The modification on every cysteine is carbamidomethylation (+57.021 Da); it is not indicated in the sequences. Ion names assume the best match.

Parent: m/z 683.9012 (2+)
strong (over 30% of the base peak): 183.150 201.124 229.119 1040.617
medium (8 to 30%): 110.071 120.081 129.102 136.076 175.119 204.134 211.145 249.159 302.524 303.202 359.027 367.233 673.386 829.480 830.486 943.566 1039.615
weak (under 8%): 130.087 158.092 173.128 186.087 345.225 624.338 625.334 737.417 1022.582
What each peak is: y(2) (204.134), y(3) (303.202), y(7) (673.386), y(9) (829.480), y(11) (1039.615), b(2) (229.119), y(1)-H2O (129.102), y(1)-NH3 (130.087), y(11)-NH3 (1022.582), a(2) (201.124), internal PL-CO (183.150), internal PL (211.145), internal VPLG (367.233)
Proposed peptide: DLVPLGVEGAIVGK
Reliability: 0.90
Also possible: none in contention
PTMs: none
Molecular formula: C62H107N15O19
Calculated mass: 1365.7868 Da
Precursor error: +0.8 ppm
Share of listed intensity explained: 59%
Cleavages seen: 6 of 13
Order not fixed by the main ion series: D1-L2, P4-L5, G6-V7, E8-I11, G13-K14

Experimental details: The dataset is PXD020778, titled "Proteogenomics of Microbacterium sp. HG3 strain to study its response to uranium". Species: Microbacterium sp. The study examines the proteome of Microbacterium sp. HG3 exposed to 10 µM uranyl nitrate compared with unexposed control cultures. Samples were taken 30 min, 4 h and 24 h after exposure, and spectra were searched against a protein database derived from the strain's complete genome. Conditions of this sample: strain: HG3. Digestion: trypsin. MS instrument: Q Exactive HF.